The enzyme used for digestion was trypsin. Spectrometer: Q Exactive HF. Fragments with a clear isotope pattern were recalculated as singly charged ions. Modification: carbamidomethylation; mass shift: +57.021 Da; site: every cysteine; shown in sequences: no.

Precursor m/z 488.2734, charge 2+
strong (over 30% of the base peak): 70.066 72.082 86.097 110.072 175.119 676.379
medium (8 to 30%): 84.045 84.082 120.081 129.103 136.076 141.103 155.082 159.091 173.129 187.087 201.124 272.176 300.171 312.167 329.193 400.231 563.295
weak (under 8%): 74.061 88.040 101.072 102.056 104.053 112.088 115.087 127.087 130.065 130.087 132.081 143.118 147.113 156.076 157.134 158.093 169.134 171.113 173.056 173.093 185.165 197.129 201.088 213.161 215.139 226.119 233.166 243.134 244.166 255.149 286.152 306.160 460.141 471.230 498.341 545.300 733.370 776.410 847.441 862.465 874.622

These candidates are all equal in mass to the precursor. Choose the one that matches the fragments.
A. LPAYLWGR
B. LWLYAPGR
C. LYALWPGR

Option: B; peptide: LWLYAPGR. A count of matched b and y ions gives 2 for A, 7 for B and 3 for C.

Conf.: almost certain, 99%
Peak identities:
- y1, 175.119
- y3, 329.193
- y4, 400.231
- y5, 563.295
- y6, 676.379
- y7, 862.465
- b2, 300.171
- y1-NH3, 158.093
- y3-NH3, 312.167
- a2, 272.176
- int PG-CO, 127.087
- int PG, 155.082
- int APG, 226.119
- immonium P, 70.066
- immonium L/I, 86.097
- immonium R-NH3, 112.088
- immonium Y, 136.076
- immonium W, 159.091